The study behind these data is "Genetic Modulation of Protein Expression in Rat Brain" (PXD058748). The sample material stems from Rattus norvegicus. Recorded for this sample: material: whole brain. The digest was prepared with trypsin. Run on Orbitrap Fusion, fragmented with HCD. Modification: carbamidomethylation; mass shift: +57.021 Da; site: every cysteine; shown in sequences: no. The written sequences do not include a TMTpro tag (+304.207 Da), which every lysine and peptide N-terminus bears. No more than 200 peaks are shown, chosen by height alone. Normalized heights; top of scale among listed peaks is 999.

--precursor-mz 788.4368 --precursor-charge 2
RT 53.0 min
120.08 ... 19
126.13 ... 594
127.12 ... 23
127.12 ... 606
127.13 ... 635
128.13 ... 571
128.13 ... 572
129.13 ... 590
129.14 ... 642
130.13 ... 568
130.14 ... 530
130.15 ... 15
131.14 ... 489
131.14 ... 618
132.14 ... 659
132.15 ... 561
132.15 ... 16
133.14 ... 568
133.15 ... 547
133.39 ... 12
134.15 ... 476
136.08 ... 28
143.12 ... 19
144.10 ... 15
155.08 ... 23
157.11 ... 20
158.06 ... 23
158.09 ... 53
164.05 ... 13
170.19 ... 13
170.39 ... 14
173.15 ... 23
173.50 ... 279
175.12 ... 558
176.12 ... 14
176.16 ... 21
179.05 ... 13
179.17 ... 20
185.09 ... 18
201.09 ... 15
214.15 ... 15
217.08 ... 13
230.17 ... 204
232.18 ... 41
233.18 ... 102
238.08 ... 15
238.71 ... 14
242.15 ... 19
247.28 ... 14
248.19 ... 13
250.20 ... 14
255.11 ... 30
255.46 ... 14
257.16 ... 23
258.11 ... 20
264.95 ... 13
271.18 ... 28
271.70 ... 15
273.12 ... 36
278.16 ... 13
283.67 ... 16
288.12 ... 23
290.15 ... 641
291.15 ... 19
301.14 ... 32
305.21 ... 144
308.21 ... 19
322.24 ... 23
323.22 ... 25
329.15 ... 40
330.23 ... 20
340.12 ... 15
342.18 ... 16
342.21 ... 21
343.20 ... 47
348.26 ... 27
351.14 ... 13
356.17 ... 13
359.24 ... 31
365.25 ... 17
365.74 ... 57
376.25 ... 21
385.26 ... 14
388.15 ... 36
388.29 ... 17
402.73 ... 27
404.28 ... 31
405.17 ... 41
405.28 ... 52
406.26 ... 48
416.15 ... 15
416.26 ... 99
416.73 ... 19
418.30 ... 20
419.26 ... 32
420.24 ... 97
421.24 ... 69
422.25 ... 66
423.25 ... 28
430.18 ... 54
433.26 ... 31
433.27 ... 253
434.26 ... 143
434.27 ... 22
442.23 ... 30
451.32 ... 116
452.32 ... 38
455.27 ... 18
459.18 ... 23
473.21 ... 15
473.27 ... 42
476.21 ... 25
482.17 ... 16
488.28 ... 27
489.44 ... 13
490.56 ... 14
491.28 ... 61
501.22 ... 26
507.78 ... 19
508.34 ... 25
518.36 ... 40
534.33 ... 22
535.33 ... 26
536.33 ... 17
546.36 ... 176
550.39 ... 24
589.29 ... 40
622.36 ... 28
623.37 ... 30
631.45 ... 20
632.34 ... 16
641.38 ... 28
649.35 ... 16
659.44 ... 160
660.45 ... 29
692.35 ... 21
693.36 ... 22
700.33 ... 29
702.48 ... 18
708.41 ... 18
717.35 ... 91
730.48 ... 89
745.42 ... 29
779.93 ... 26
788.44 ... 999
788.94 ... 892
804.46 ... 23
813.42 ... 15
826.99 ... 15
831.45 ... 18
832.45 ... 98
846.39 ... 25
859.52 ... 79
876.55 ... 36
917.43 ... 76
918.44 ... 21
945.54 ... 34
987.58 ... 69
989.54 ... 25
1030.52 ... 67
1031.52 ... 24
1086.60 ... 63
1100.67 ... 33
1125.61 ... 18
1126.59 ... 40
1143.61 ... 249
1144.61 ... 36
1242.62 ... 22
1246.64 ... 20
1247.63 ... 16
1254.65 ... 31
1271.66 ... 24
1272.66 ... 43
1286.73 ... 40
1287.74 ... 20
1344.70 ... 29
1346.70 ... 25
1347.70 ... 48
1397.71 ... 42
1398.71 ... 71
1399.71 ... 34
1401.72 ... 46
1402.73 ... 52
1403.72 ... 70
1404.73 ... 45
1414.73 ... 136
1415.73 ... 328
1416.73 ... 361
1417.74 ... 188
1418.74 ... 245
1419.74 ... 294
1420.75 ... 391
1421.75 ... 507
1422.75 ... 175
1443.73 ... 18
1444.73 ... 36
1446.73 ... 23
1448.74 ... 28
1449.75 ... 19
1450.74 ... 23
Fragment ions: 175.12 -> y1; 290.15 -> y2; 405.17 -> y3; 476.21 -> y4; 589.29 -> y5; 717.35 -> y6; 846.39 -> y7; 917.43 -> y8; 1030.52 -> y9; 433.27 -> b1; 546.36 -> b2; 659.44 -> b3; 730.48 -> b4; 859.52 -> b5; 987.58 -> b6; 1100.67 -> b7; 1286.73 -> b9; 157.11 -> y1-H2O; 158.09 -> y1-NH3; 273.12 -> y2-NH3; 388.15 -> y3-NH3; 459.18 -> y4-NH3; 700.33 -> y6-NH3; 405.28 -> a1; 518.36 -> a2; 631.45 -> a3; 702.48 -> a4; 779.93 -> precursor-NH3++; 788.44 -> precursor++; 329.15 -> AEQ internal; 442.23 -> LAEQ internal; 305.21 -> whole tag; 126.13 -> tag reporter; 127.12 -> tag reporter; 127.12 -> tag reporter; 127.13 -> tag reporter; 128.13 -> tag reporter; 128.13 -> tag reporter; 129.13 -> tag reporter; 129.14 -> tag reporter; 130.13 -> tag reporter; 130.14 -> tag reporter; 130.15 -> tag reporter; 131.14 -> tag reporter; 131.14 -> tag reporter; 132.14 -> tag reporter; 132.15 -> tag reporter; 132.15 -> tag reporter; 133.14 -> tag reporter; 133.15 -> tag reporter; 134.15 -> tag reporter; 176.12 -> y1 isotope; 291.15 -> y2 isotope; 434.27 -> b1 isotope; 660.45 -> b3 isotope; 788.94 -> precursor++ isotope; 918.44 -> y8 isotope; 1031.52 -> y9 isotope; 1287.74 -> b9 isotope
Proposed peptide: QLLAEQLADDR, confident
Elemental formula: C61[13C]7H115N17[15N]2O23
Calculated mass: 1574.8589 Da
Protein's organism: Rattus norvegicus
Stretches of unproven order: none
Likely interfering peptide: EGPPFISEAAVR (2+), giving 416.26 -> y4; 491.28 -> b2; 632.34 -> y6; 745.42 -> y7; 832.45 -> b5; 945.54 -> b6; 989.54 -> y9; 1086.60 -> y10; 1143.61 -> y11